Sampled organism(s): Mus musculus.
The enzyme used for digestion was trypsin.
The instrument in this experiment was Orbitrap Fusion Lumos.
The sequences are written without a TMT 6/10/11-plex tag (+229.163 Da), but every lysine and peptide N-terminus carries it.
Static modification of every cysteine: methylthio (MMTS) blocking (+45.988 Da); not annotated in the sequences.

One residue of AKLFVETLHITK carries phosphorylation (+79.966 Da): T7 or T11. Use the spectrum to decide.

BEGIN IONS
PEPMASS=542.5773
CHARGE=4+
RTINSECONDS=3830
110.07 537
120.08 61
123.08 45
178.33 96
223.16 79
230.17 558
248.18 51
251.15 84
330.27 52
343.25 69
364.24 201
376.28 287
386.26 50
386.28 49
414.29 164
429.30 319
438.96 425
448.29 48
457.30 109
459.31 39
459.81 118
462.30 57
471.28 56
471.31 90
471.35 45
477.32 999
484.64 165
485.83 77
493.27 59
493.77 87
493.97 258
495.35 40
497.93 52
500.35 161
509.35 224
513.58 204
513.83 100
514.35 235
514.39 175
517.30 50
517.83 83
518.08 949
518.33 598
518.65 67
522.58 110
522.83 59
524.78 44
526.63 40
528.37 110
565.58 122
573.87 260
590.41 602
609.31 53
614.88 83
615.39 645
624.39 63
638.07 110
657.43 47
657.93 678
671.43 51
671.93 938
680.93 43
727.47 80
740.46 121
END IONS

The modification is located at T7, i.e. AKLFVET(ph)LHITK. The ions y4(2+) at 364.24, y2 at 477.32 and y3 at 590.41 fit T7 and not T11.

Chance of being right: 98%
Annotated peaks: 110.07: immonium H | 120.08: immonium F | 223.16: internal-LH-CO | 230.17: intact tag | 251.15: internal-LH | 364.24: y4(2+) | 376.28: y1 | 386.28: b3(2+) | 459.31: y2-H2O | 459.81: b4(2+) | 462.30: y6-H3PO4(2+) | 471.35: internal-KL | 477.32: y2 | 509.35: b5(2+) | 518.08: prec-H3PO4(4+) | 518.33: prec-H3PO4(4+) iso1 | 526.63: b9(3+) | 573.87: b6(2+) | 590.41: y3 | 615.39: b7-H3PO4(2+) | 671.93: b8-H3PO4(2+) | 727.47: y4 | 740.46: b9-H3PO4(2+)